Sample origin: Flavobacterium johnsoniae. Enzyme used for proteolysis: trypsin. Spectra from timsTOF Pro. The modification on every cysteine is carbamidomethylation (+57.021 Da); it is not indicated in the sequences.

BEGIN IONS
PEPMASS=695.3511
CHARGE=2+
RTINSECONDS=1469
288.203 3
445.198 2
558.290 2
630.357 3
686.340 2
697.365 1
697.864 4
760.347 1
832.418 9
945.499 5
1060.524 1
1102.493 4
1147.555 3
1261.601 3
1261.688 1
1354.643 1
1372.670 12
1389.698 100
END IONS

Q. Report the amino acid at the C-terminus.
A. It is arginine (R).

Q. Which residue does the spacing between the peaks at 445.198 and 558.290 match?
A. Gap 113.092: leucine or isoleucine (L/I), residue mass 113.084.

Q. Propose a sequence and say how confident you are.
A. KNSDISDNLDLR [99%]

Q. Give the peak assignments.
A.
288.203 y2
630.357 y5
832.418 y7
945.499 y8
1060.524 y9
1147.555 y10
1261.601 y11
445.198 b4
558.290 b5
760.347 b7
1102.493 b10
686.340 precursor-H2O++
1389.698 precursor

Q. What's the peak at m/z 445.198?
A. The ion b4 accounts for m/z 445.198: the first 4 residues (KNSD), charge 1+.

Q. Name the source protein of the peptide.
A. DUF3300 domain-containing protein (BKM63_23170, A0A1J7CDX0), residues 29 to 40 (not unique: other genes encoding it, 1).

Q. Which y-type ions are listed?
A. y2, y5, y7, y8, y9, y10 and y11.

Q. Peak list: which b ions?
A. b4, b5, b7 and b10.